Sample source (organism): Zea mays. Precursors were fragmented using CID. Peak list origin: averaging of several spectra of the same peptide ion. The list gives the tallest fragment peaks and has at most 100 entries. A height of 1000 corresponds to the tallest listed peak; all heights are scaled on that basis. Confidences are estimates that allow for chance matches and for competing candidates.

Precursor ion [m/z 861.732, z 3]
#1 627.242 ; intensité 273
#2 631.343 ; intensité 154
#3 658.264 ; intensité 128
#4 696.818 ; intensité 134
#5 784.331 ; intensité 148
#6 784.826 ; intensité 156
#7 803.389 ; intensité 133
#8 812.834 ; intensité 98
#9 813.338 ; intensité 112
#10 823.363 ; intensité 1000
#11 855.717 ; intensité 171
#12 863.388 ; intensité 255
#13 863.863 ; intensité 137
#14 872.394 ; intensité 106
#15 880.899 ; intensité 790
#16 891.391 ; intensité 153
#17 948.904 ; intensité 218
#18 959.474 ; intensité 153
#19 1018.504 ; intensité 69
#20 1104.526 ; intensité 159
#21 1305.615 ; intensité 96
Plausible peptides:
1) SSHEWPVPGGGTSGGSSGVGDGSQIQR (tentative, 60%)
Assignments: b5 = 627.242; y5 = 631.343; b17 2+ = 784.331; b17 2+ iso1 = 784.826; y7 = 803.389; b18 2+ = 812.834; b18 2+ iso1 = 813.338; b7 = 823.363; p-H2O 3+ = 855.717; y20-NH3 2+ = 872.394; y20 2+ = 880.899; y9 = 959.474